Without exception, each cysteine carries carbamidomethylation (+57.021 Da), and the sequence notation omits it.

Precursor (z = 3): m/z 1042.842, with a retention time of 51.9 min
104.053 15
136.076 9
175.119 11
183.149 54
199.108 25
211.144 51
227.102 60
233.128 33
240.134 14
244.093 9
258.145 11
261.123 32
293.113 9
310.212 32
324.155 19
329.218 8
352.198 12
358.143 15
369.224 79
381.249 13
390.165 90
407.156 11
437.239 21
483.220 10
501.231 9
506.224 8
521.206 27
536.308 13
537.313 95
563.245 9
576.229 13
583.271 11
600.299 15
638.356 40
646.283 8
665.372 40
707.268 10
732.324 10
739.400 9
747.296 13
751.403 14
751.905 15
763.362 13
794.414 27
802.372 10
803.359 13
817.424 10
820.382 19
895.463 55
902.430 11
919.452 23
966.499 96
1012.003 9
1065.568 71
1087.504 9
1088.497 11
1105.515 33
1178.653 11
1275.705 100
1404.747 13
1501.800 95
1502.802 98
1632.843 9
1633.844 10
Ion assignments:
y1: 175.119
y3: 369.224
y5: 537.313
y6: 665.372
y7: 794.414
y8: 895.463
y9: 966.499
y10: 1065.568
y11: 1178.653
y12: 1275.705
y12^2: 638.356
y13: 1404.747
y14: 1501.800
y14^2: 751.403
y15: 1632.843
b3: 258.145
b6: 600.299
b7: 763.362
b8: 820.382
b9: 919.452
b11: 1105.515
y3-NH3: 352.198
b3-H2O: 240.134
b6-NH3: 583.271
b8-H2O: 802.372
b8-NH3: 803.359
b9-NH3: 902.430
b11-H2O: 1087.504
b11-NH3: 1088.497
PI-CO internal: 183.149
EP-CO internal: 199.108
PI internal: 211.144
EP internal: 227.102
PY-CO internal: 233.128
NE internal: 244.093
PY internal: 261.123
EY internal: 293.113
PIV internal: 310.212
PEP internal: 324.155
EMP internal: 358.143
PIVA internal: 381.249
EPY internal: 390.165
NEY internal: 407.156
PEPI internal: 437.239
VNEY internal: 506.224
PYEM internal: 521.206
PEPIV internal: 536.308
PYEMPE internal: 747.296
immonium M: 104.053
immonium Y: 136.076
y14^2 13C: 751.905
y14 13C: 1502.802
y15 13C: 1633.844
Sequences that fit:
#1 VSAVNEYGVGEPYEMPEPIVATEQPAPPR [secure, 99%]
Calculated monoisotopic mass: 3125.5016 Da
Bond coverage: 19 of 28
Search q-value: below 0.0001
From protein: Titin (TTN, Q8WZ42)
Measured neutral mass: 3125.504 Da
Residues whose order the peaks leave open: V1-A3, V4-E6, G10-E11, P12-E14, P25-A26

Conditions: The sample was taken from Homo sapiens. Conditions of this sample: material: right atrium biopsy; clinical group: mitral valve regurgitation; fraction: 6. Digestion: trypsin. Mass spectrometer Q Exactive, fragmentation HCD.